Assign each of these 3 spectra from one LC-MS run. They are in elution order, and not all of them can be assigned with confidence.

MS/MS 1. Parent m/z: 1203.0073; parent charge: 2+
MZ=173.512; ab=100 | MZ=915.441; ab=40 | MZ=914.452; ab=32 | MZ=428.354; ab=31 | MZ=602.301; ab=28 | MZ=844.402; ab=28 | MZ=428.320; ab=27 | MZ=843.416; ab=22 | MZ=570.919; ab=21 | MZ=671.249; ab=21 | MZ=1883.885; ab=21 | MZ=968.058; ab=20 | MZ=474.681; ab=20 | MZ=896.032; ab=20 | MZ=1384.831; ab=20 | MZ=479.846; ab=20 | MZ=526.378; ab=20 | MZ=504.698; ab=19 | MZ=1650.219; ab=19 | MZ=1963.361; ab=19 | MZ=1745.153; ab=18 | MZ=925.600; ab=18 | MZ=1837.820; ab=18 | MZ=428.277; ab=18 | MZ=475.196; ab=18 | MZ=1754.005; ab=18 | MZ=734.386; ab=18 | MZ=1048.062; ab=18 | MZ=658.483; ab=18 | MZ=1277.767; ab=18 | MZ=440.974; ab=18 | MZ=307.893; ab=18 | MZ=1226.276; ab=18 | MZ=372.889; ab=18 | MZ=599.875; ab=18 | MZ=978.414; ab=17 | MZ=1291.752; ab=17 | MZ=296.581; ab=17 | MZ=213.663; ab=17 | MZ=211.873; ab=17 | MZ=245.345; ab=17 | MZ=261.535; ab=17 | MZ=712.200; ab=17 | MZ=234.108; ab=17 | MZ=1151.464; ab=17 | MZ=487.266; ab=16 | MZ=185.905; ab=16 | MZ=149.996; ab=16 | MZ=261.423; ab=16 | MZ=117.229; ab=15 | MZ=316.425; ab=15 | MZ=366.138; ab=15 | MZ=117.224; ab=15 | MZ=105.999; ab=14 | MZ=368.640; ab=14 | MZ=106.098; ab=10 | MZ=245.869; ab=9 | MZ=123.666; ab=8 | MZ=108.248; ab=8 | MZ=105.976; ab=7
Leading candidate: [TMT6plex]-AEGNNQAPGEEEEEEEEATN - 0.60
Assigned peaks:
MZ=173.512; ab=100; ion=unassigned | MZ=915.441; ab=40; ion=unassigned | MZ=914.452; ab=32; ion=b7+ | MZ=428.354; ab=31; ion=unassigned | MZ=602.301; ab=28; ion=unassigned | MZ=844.402; ab=28; ion=unassigned | MZ=428.320; ab=27; ion=unassigned | MZ=843.416; ab=22; ion=b6+ | MZ=570.919; ab=21; ion=unassigned | MZ=671.249; ab=21; ion=unassigned | MZ=1883.885; ab=21; ion=unassigned | MZ=968.058; ab=20; ion=unassigned | MZ=474.681; ab=20; ion=unassigned | MZ=896.032; ab=20; ion=unassigned | MZ=1384.831; ab=20; ion=unassigned | MZ=479.846; ab=20; ion=unassigned | MZ=526.378; ab=20; ion=unassigned | MZ=504.698; ab=19; ion=unassigned | MZ=1650.219; ab=19; ion=unassigned | MZ=1963.361; ab=19; ion=unassigned | MZ=1745.153; ab=18; ion=unassigned | MZ=925.600; ab=18; ion=unassigned | MZ=1837.820; ab=18; ion=unassigned | MZ=428.277; ab=18; ion=unassigned | MZ=475.196; ab=18; ion=unassigned | MZ=1754.005; ab=18; ion=unassigned | MZ=734.386; ab=18; ion=unassigned | MZ=1048.062; ab=18; ion=unassigned | MZ=658.483; ab=18; ion=unassigned | MZ=1277.767; ab=18; ion=unassigned | MZ=440.974; ab=18; ion=unassigned | MZ=307.893; ab=18; ion=unassigned | MZ=1226.276; ab=18; ion=unassigned | MZ=372.889; ab=18; ion=unassigned | MZ=599.875; ab=18; ion=unassigned | MZ=978.414; ab=17; ion=unassigned | MZ=1291.752; ab=17; ion=unassigned | MZ=296.581; ab=17; ion=unassigned | MZ=213.663; ab=17; ion=unassigned | MZ=211.873; ab=17; ion=unassigned | MZ=245.345; ab=17; ion=unassigned | MZ=261.535; ab=17; ion=unassigned | MZ=712.200; ab=17; ion=unassigned | MZ=234.108; ab=17; ion=y2+ | MZ=1151.464; ab=17; ion=unassigned | MZ=487.266; ab=16; ion=b3+ | MZ=185.905; ab=16; ion=unassigned | MZ=149.996; ab=16; ion=unassigned | MZ=261.423; ab=16; ion=unassigned | MZ=117.229; ab=15; ion=unassigned | MZ=316.425; ab=15; ion=unassigned | MZ=366.138; ab=15; ion=unassigned | MZ=117.224; ab=15; ion=unassigned | MZ=105.999; ab=14; ion=unassigned | MZ=368.640; ab=14; ion=unassigned | MZ=106.098; ab=10; ion=unassigned | MZ=245.869; ab=9; ion=unassigned | MZ=123.666; ab=8; ion=unassigned | MZ=108.248; ab=8; ion=unassigned | MZ=105.976; ab=7; ion=unassigned

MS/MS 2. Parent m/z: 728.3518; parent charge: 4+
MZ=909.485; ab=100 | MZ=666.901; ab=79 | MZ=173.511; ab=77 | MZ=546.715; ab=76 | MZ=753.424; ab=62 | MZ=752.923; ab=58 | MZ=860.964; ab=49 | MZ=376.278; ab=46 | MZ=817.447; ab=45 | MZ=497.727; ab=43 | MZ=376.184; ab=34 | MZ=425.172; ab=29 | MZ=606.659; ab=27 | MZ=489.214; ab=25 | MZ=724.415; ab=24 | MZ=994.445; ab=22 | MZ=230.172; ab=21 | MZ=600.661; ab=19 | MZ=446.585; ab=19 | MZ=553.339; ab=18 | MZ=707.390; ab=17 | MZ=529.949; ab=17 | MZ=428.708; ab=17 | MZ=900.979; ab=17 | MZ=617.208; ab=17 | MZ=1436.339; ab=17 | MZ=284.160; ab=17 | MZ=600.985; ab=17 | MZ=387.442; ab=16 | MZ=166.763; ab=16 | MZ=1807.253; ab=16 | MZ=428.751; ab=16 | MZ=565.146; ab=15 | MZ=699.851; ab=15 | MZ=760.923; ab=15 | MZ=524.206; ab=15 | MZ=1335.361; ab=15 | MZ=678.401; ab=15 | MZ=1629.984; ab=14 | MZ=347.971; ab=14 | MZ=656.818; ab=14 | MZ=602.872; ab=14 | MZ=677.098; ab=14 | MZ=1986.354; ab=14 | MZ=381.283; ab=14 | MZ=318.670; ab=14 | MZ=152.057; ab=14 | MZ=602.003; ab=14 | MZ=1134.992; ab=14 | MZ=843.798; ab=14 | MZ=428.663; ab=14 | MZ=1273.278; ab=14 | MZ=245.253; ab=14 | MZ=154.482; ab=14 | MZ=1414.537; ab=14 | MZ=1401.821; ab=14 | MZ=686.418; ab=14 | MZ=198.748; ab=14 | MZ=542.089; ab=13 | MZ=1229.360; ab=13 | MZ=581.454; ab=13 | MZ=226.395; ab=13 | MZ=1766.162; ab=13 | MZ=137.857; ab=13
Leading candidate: [TMT6plex]-EAHS[Phospho]DENPSEGDGAVNK[TMT6plex]EEK[TMT6plex] at M+1 - 0.99
Assigned peaks:
MZ=909.485; ab=100; ion=y13++ | MZ=666.901; ab=79; ion=y8++ | MZ=173.511; ab=77; ion=unassigned | MZ=546.715; ab=76; ion=b7++ | MZ=753.424; ab=62; ion=y10++ M+1 | MZ=752.923; ab=58; ion=y10++ | MZ=860.964; ab=49; ion=y12++ | MZ=376.278; ab=46; ion=y1+ | MZ=817.447; ab=45; ion=y11++ | MZ=497.727; ab=43; ion=b7-H3PO4++ | MZ=376.184; ab=34; ion=b5-H3PO4++ | MZ=425.172; ab=29; ion=b5++ | MZ=606.659; ab=27; ion=y13+++ | MZ=489.214; ab=25; ion=unassigned | MZ=724.415; ab=24; ion=y9++ | MZ=994.445; ab=22; ion=b7-H3PO4+ | MZ=230.172; ab=21; ion=cleaved tag | MZ=600.661; ab=19; ion=unassigned | MZ=446.585; ab=19; ion=unassigned | MZ=553.339; ab=18; ion=y5++ | MZ=707.390; ab=17; ion=unassigned | MZ=529.949; ab=17; ion=unassigned | MZ=428.708; ab=17; ion=unassigned | MZ=900.979; ab=17; ion=y13-NH3++ | MZ=617.208; ab=17; ion=unassigned | MZ=1436.339; ab=17; ion=unassigned | MZ=284.160; ab=17; ion=b3++ | MZ=600.985; ab=17; ion=unassigned | MZ=387.442; ab=16; ion=unassigned | MZ=166.763; ab=16; ion=unassigned | MZ=1807.253; ab=16; ion=unassigned | MZ=428.751; ab=16; ion=unassigned | MZ=565.146; ab=15; ion=unassigned | MZ=699.851; ab=15; ion=unassigned | MZ=760.923; ab=15; ion=unassigned | MZ=524.206; ab=15; ion=unassigned | MZ=1335.361; ab=15; ion=unassigned | MZ=678.401; ab=15; ion=unassigned | MZ=1629.984; ab=14; ion=unassigned | MZ=347.971; ab=14; ion=unassigned | MZ=656.818; ab=14; ion=unassigned | MZ=602.872; ab=14; ion=y6++ | MZ=677.098; ab=14; ion=unassigned | MZ=1986.354; ab=14; ion=unassigned | MZ=381.283; ab=14; ion=unassigned | MZ=318.670; ab=14; ion=b4-H3PO4++ | MZ=152.057; ab=14; ion=unassigned | MZ=602.003; ab=14; ion=unassigned | MZ=1134.992; ab=14; ion=unassigned | MZ=843.798; ab=14; ion=unassigned | MZ=428.663; ab=14; ion=unassigned | MZ=1273.278; ab=14; ion=unassigned | MZ=245.253; ab=14; ion=unassigned | MZ=154.482; ab=14; ion=unassigned | MZ=1414.537; ab=14; ion=unassigned | MZ=1401.821; ab=14; ion=unassigned | MZ=686.418; ab=14; ion=unassigned | MZ=198.748; ab=14; ion=unassigned | MZ=542.089; ab=13; ion=unassigned | MZ=1229.360; ab=13; ion=unassigned | MZ=581.454; ab=13; ion=unassigned | MZ=226.395; ab=13; ion=unassigned | MZ=1766.162; ab=13; ion=unassigned | MZ=137.857; ab=13; ion=unassigned

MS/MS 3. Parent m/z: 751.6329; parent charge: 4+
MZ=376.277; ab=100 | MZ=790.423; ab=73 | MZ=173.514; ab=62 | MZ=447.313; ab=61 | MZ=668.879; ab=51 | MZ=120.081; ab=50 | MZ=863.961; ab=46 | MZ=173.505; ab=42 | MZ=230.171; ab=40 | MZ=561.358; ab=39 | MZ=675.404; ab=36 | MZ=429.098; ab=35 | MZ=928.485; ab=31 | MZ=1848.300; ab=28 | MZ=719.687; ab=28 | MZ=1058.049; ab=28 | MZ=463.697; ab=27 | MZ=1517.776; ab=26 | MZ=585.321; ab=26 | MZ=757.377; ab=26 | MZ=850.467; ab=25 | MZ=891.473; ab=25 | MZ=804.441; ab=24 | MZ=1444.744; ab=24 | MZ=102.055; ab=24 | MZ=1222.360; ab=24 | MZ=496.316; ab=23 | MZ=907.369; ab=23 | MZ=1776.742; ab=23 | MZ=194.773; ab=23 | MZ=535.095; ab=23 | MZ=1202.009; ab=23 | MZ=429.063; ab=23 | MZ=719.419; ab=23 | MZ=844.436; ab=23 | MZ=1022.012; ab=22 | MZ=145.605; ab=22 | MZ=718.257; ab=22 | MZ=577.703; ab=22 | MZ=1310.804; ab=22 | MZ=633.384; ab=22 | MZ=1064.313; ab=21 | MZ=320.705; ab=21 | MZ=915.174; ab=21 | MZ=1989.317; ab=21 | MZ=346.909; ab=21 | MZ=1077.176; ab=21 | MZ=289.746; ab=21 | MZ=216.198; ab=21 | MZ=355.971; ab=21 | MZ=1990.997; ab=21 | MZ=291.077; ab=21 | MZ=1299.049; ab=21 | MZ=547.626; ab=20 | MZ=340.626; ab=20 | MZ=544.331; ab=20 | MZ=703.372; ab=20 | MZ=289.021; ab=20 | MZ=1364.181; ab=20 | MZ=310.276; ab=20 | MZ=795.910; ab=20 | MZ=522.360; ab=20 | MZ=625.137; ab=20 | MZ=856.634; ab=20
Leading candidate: [TMT6plex]-KFEK[TMT6plex]TEDGGEFEEGASENNAK[TMT6plex] - 0.70; K[TMT6plex]FEK[TMT6plex]TEDGGEFEEGASENNAK[TMT6plex] - 0.25
Assigned peaks (best match):
MZ=376.277; ab=100; ion=y1+ | MZ=790.423; ab=73; ion=b10++ | MZ=173.514; ab=62; ion=unassigned | MZ=447.313; ab=61; ion=y2+ | MZ=668.879; ab=51; ion=b7++ | MZ=120.081; ab=50; ion=imm(F) | MZ=863.961; ab=46; ion=b11++ | MZ=173.505; ab=42; ion=unassigned | MZ=230.171; ab=40; ion=cleaved tag | MZ=561.358; ab=39; ion=y3+ | MZ=675.404; ab=36; ion=y4+ | MZ=429.098; ab=35; ion=unassigned | MZ=928.485; ab=31; ion=b12++ | MZ=1848.300; ab=28; ion=unassigned | MZ=719.687; ab=28; ion=unassigned | MZ=1058.049; ab=28; ion=unassigned | MZ=463.697; ab=27; ion=unassigned | MZ=1517.776; ab=26; ion=unassigned | MZ=585.321; ab=26; ion=unassigned | MZ=757.377; ab=26; ion=unassigned | MZ=850.467; ab=25; ion=unassigned | MZ=891.473; ab=25; ion=y6+ | MZ=804.441; ab=24; ion=y5+ | MZ=1444.744; ab=24; ion=unassigned | MZ=102.055; ab=24; ion=imm(E) | MZ=1222.360; ab=24; ion=unassigned | MZ=496.316; ab=23; ion=b4++ | MZ=907.369; ab=23; ion=unassigned | MZ=1776.742; ab=23; ion=unassigned | MZ=194.773; ab=23; ion=unassigned | MZ=535.095; ab=23; ion=unassigned | MZ=1202.009; ab=23; ion=unassigned | MZ=429.063; ab=23; ion=unassigned | MZ=719.419; ab=23; ion=unassigned | MZ=844.436; ab=23; ion=unassigned | MZ=1022.012; ab=22; ion=unassigned | MZ=145.605; ab=22; ion=unassigned | MZ=718.257; ab=22; ion=unassigned | MZ=577.703; ab=22; ion=unassigned | MZ=1310.804; ab=22; ion=unassigned | MZ=633.384; ab=22; ion=unassigned | MZ=1064.313; ab=21; ion=unassigned | MZ=320.705; ab=21; ion=unassigned | MZ=915.174; ab=21; ion=unassigned | MZ=1989.317; ab=21; ion=unassigned | MZ=346.909; ab=21; ion=unassigned | MZ=1077.176; ab=21; ion=unassigned | MZ=289.746; ab=21; ion=unassigned | MZ=216.198; ab=21; ion=unassigned | MZ=355.971; ab=21; ion=unassigned | MZ=1990.997; ab=21; ion=unassigned | MZ=291.077; ab=21; ion=unassigned | MZ=1299.049; ab=21; ion=unassigned | MZ=547.626; ab=20; ion=unassigned | MZ=340.626; ab=20; ion=unassigned | MZ=544.331; ab=20; ion=y3-NH3+ | MZ=703.372; ab=20; ion=unassigned | MZ=289.021; ab=20; ion=unassigned | MZ=1364.181; ab=20; ion=unassigned | MZ=310.276; ab=20; ion=unassigned | MZ=795.910; ab=20; ion=unassigned | MZ=522.360; ab=20; ion=unassigned | MZ=625.137; ab=20; ion=unassigned | MZ=856.634; ab=20; ion=unassigned

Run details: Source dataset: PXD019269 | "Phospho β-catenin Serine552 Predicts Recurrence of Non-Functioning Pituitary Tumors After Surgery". Organism(s): Homo sapiens. Experimental condition: material: pituitary tumour tissue; clinical group: non-functioning pituitary tumour; extract: TiO2 phosphopeptide enrichment; tmt channels: non-invasive/non-recurrent (126), invasive (127, 129), recurrent (130); fraction: bRPLC fraction 5. The sample was digested using trypsin. The spectra come from LTQ Orbitrap, and fragmentation was by HCD.